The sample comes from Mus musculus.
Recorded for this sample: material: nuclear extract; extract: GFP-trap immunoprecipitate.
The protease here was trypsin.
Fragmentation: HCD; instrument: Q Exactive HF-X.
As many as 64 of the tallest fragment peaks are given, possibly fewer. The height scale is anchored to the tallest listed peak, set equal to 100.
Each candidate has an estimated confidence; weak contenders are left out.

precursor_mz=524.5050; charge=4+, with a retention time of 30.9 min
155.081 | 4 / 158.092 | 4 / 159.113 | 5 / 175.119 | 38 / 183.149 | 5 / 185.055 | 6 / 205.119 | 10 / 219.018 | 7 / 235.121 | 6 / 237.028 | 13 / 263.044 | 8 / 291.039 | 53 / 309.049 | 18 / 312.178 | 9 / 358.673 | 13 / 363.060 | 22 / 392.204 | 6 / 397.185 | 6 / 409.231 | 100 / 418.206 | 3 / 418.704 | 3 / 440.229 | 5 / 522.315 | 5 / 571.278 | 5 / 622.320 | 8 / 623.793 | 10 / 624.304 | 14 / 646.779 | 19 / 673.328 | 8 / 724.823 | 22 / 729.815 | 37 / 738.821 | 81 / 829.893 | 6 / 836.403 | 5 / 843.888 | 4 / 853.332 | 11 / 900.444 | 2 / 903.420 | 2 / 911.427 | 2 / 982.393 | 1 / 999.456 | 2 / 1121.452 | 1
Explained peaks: internal PG at 155.08 | y1-NH3+ at 158.09 | y1+ at 175.12 | y3++ at 205.12 | internal PH at 235.12 | y2+ at 312.18 | y3-NH3+ at 392.20 | y3+ at 409.23 | internal ERPG at 440.23 | y4+ at 522.32 | y16+++ at 622.32 | b11++ at 646.78 | b13-H2O++ at 729.82 | b13++ at 738.82 | b15++ at 843.89 | b7+ at 853.33 | b9-NH3+ at 1121.45
Sequences that fit:
1. DDTSRYDERPGPSPLPHR 0.99
Chemical formula: C88H135N29O31
Theoretical neutral mass: 2093.9879 Da
Precursor mass error: +1.4 ppm
Intensity explained: 59%
Backbone bonds with an ion: 8 of 17
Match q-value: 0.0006
From protein: U1 small nuclear ribonucleoprotein 70 kDa (Snrnp70, Q62376)
Location: 214-231